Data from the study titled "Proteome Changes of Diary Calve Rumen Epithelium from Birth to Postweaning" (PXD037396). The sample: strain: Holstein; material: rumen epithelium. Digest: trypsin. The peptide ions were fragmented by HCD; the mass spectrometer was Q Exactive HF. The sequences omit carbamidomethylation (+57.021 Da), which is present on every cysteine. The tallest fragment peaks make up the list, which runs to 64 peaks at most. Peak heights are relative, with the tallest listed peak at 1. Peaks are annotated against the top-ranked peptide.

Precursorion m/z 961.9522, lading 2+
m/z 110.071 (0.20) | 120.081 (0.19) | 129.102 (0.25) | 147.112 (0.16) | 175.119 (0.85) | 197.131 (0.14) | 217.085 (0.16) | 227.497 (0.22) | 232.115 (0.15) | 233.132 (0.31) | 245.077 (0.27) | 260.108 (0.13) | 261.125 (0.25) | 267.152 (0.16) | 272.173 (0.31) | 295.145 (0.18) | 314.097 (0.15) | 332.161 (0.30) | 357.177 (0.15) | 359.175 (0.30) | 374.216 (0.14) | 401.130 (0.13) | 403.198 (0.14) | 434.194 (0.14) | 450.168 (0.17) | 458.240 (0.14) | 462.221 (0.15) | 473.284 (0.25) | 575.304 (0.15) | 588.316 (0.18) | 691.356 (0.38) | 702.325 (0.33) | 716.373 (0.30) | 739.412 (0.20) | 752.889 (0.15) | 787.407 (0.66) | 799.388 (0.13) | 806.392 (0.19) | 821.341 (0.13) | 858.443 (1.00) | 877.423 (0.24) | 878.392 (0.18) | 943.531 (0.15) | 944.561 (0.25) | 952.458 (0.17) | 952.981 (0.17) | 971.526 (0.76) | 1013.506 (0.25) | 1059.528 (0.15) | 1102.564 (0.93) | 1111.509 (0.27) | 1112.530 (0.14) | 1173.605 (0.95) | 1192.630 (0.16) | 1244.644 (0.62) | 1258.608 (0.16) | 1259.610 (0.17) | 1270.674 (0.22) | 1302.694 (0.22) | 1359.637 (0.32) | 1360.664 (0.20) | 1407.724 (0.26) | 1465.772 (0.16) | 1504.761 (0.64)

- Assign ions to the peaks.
  175.119 [y1 +R]; 374.216 [y3 +AQ]; 473.284 [y4 +V]; 588.316 [y5 +D]; 716.373 [y6 +Q]; 787.407 [y7 +A]; 858.443 [y8 +A]; 971.526 [y9 +L]; 1102.564 [y10 +M]; 1173.605 [y11 +A]; 1244.644 [y12 +A]; 1407.724 [y13 +Y]; 1504.761 [y14 +P]; 752.889 [y14 2+]; 245.077 [b2 +DE]; 821.341 [b8]; 314.097 [b3-H2O]; 401.130 [b4-H2O]; 217.085 [a2]; 261.125 [int. PY]; 332.161 [int. PYA]; 403.198 [int. PYAA]

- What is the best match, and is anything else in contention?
  DESSPYAAMLAAQDVAQR
Reliability: near certain, 99%

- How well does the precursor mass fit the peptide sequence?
  We calculate m/z 961.9493, so the error is +3.0 ppm.

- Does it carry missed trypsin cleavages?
  No missed sites.

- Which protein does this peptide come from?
  Small ribosomal subunit protein uS11 (RPS14, A0A3Q1MCJ7), residues 67 to 84; it is shared, with other genes numbering 1.